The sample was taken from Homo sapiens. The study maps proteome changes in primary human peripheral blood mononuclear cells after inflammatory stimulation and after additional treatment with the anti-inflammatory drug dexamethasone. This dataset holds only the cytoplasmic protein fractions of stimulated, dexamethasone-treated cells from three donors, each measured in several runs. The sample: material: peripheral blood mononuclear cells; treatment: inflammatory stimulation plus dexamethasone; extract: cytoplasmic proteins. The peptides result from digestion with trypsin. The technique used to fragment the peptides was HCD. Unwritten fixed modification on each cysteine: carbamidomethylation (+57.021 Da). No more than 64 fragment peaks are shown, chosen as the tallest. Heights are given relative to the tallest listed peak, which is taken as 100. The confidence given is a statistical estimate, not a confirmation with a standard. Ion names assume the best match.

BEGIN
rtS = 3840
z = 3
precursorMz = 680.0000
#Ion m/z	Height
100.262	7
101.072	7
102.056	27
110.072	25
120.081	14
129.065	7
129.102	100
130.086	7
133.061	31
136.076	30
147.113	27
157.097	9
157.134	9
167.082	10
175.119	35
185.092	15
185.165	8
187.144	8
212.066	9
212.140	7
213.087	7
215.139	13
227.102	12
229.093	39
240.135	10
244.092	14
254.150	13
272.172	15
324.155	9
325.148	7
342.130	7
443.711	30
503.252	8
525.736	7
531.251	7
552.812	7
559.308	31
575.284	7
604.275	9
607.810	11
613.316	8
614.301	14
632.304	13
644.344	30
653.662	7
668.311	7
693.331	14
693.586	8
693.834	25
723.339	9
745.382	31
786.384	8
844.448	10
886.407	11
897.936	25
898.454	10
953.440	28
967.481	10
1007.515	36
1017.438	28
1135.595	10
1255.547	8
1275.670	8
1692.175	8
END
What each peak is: 175.119 -> y1+ | 503.252 -> y4+ | 632.304 -> y5+ | 745.382 -> y6+ | 844.448 -> y7+ | 1007.515 -> y8+ | 1135.595 -> y9+ | 897.936 -> y15++ | 244.092 -> b2+ | 614.301 -> y5-H2O+ | 559.308 -> y9-H2O++ | 101.072 -> Imm-Q | 102.056 -> Imm-E | 136.076 -> Imm-Y
Candidates:
* DQTEATQEKYVLEEAQR	highly likely
Mods: none; Chemical formula: C85H136N24O34; Explained intensity: 28%; From protein: Oxysterol-binding protein-related protein 8 (OSBPL8, Q9BZF1); Residues: 698-714; Observed mass: 2036.978 Da